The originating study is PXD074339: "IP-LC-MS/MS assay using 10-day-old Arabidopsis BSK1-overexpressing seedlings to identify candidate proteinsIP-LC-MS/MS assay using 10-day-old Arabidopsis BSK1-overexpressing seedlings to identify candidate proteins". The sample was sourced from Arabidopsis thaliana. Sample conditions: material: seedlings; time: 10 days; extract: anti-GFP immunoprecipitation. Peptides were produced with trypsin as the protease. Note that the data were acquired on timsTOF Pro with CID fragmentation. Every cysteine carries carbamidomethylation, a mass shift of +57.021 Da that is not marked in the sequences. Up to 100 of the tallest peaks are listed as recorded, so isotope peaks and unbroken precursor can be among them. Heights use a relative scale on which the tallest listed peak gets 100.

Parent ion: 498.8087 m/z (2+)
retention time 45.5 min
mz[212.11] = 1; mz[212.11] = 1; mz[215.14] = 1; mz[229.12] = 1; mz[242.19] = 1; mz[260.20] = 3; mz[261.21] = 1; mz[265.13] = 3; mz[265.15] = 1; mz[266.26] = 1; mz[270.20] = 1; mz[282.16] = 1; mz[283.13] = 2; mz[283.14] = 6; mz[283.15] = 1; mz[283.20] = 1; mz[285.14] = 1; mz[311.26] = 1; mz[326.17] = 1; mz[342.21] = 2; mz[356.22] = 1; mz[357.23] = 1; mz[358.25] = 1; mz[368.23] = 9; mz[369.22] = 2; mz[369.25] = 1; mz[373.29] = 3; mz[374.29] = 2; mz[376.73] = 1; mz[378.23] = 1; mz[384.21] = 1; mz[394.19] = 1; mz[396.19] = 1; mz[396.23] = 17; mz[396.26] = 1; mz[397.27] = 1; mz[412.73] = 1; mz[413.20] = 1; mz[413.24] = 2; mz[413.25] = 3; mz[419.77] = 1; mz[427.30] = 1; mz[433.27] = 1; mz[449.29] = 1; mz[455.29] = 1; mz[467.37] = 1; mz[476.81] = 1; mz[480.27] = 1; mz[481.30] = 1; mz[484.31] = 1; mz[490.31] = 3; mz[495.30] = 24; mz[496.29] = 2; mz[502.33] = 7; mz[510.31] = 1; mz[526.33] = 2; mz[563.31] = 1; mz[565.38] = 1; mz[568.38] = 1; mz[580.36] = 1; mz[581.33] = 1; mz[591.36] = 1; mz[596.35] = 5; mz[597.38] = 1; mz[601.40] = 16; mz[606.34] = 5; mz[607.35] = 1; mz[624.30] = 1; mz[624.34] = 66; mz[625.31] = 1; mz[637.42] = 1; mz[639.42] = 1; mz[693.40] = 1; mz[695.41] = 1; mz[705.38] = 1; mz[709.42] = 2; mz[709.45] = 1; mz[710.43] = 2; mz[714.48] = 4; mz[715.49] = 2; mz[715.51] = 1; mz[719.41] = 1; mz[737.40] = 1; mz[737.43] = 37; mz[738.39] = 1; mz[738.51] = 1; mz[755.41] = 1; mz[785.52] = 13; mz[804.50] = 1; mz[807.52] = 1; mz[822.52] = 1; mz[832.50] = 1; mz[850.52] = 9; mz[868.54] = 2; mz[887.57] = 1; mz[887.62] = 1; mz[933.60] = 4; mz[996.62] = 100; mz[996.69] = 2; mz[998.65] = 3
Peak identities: 502.33 (y_4), 601.40 (y_5), 714.48 (y_6), 785.52 (y_7), 212.11 (b_2), 283.14 (b_3), 396.23 (b_4), 495.30 (b_5), 737.43 (b_7), 369.22 (b_7^2+), 850.52 (b_8), 265.13 (b_3-H2O), 719.41 (b_7-H2O), 832.50 (b_8-H2O), 822.52 (a_8), 490.31 (p-NH3^2+), 996.62 (p), 715.49 (y_6 iso1)
Candidate: NPALVNKIK - highly likely
Modifications: none
Elemental formula: C45H81N13O12
Monoisotopic mass: 995.6128 Da
Precursor error: -9.9 ppm
Matched intensity: 60%
Measured neutral mass: 995.603 Da
Order not shown by the fragments: N1-P2, N6-K7